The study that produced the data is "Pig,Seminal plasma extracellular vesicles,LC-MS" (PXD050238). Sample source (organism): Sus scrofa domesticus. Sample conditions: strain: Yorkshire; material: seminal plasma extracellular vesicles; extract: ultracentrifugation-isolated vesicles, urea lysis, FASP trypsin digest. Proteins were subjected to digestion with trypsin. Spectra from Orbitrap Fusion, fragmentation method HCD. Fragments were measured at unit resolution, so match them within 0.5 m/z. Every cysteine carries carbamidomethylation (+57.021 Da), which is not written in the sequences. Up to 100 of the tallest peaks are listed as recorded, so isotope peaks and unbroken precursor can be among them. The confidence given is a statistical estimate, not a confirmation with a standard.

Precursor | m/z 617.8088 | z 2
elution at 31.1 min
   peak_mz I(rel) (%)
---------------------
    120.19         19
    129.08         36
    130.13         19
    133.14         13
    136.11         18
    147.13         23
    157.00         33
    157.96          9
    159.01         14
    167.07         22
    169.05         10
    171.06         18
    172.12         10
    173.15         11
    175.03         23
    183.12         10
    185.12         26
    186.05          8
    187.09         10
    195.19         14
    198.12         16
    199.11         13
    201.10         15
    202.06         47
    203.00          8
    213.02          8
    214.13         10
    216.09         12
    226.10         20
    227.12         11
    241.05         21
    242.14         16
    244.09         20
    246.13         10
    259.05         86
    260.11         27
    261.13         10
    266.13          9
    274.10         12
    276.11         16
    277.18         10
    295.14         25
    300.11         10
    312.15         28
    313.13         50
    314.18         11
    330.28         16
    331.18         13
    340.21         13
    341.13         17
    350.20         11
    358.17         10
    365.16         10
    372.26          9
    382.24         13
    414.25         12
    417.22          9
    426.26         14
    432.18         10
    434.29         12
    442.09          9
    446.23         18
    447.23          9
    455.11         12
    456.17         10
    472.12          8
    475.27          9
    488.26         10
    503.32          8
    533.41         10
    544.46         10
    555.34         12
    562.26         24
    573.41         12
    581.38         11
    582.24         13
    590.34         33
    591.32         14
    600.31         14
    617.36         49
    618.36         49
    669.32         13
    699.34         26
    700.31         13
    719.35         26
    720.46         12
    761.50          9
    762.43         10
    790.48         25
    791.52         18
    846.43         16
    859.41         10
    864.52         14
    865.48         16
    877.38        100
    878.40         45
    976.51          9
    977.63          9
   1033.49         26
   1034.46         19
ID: SNGVSAEGSWLK
Probability correct: 99%
Modified residues: none | Formula: C53H83N15O19 | Theoretical neutral mass: 1233.5990 Da | Precursor mass error: +3.3 ppm | Bonds covered: 9 of 11 | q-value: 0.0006 | Order not fixed by the main ion series: S1-N2, W10-L11
Annotated peaks: 129.08 -> y1-H2O, 147.13 -> y1, 159.01 -> immonium W, 185.12 -> b2-NH3, 202.06 -> b2, 241.05 -> b3-H2O, 259.05 -> b3, 340.21 -> b4-H2O, 341.13 -> b4-NH3, 358.17 -> b4, 417.22 -> a5, 446.23 -> y3, 533.41 -> y4, 590.34 -> y5, 591.32 -> y5+i, 719.35 -> y6, 720.46 -> y6+i, 790.48 -> y7, 859.41 -> y8-H2O, 877.38 -> y8, 878.40 -> y8+i, 976.51 -> y9, 1033.49 -> y10, 1034.46 -> y10+i